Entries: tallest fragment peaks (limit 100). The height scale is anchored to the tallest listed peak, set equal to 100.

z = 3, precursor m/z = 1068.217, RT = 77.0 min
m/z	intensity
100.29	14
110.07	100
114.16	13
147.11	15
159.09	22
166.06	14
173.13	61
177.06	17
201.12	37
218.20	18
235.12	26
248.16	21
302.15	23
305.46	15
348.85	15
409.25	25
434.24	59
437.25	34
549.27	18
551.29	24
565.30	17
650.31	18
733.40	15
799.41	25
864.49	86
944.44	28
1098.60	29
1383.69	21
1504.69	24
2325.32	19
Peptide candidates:
  TVVHGGSLIPHPFGVSLFEGQVFFTDWTK (confidence 0.90)
Modifications: none
Chemical formula: C153H220N36O40
Theoretical neutral mass: 3201.6288 Da
Matched intensity: 81%
Backbone bonds with an ion: 12 of 28
Species: Homo sapiens
Measured neutral mass: 3201.629 Da
Order not fixed by the main ion series: T1-V2, V3-H4, S7-I9, P10-H11, P12-L17, F18-V22
Assigned peaks: {"147.11": "y1", "248.16": "y2", "434.24": "y3", "549.27": "y4", "650.31": "y5", "944.44": "y7", "1504.69": "y12", "1383.69": "y25²⁺", "201.12": "b2", "437.25": "b4", "551.29": "b6", "864.49": "b9", "1098.60": "b11", "733.40": "b8-H2O", "173.13": "a2", "409.25": "a4", "235.12": "internal PH", "302.15": "internal PFG", "110.07": "Imm-H", "159.09": "Imm-W"}

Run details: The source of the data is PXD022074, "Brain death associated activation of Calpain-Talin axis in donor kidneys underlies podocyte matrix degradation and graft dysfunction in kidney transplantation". Taxon: Homo sapiens. Sample conditions: run type: fraction series; material: kidney cortex biopsy, pooled; fraction: gel slice 01. Peptides were generated by digestion with trypsin. Instrument = Q Exactive HF.